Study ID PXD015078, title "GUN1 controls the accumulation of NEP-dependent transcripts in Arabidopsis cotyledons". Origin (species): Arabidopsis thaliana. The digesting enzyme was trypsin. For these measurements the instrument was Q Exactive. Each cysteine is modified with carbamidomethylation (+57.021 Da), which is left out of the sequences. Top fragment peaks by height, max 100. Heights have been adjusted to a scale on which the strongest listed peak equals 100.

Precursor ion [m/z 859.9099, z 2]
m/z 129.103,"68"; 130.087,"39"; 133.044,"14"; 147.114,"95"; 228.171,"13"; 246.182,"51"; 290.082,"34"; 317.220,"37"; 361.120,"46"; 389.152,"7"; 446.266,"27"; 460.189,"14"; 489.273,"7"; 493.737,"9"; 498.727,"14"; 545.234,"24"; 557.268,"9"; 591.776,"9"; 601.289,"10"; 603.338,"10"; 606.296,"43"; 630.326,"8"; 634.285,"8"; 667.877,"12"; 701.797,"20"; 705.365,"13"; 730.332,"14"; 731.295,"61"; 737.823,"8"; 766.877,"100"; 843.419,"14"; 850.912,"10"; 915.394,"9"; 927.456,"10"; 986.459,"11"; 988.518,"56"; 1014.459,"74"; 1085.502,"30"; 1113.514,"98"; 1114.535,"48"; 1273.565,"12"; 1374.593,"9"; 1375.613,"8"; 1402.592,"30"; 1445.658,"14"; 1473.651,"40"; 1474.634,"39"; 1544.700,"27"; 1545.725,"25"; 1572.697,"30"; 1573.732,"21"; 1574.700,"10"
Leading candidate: ADGSERDPSVVCEAVK - very high
Modifications: only the fixed ones
Chemical formula: C69H115N21O28S
Theoretical neutral mass: 1717.7941 Da
Bond coverage: 10 of 15
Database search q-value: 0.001
Observed mass: 1717.805 Da
Order not shown by the fragments: A1-D2, G3-E5, R6-D7, P8-S9
Marked peaks: 147.114 = y1; 246.182 = y2; 317.220 = y3; 446.266 = y4; 606.296 = y5; 705.365 = y6; 988.518 = y9; 630.326 = y11++; 766.877 = y14++; 731.295 = b7; 915.394 = b9; 1014.459 = b10; 1113.514 = b11; 557.268 = b11++; 1273.565 = b12; 1402.592 = b13; 701.797 = b13++; 1473.651 = b14; 1572.697 = b15; 129.103 = y1-H2O; 130.087 = y1-NH3; 228.171 = y2-H2O; 498.727 = b10-H2O++; 986.459 = a10; 850.912 = p-H2O++; 290.082 = internal CE; 361.120 = internal CEA; 389.152 = internal VCE; 460.189 = internal VCEA; 133.044 = immonium C(cam)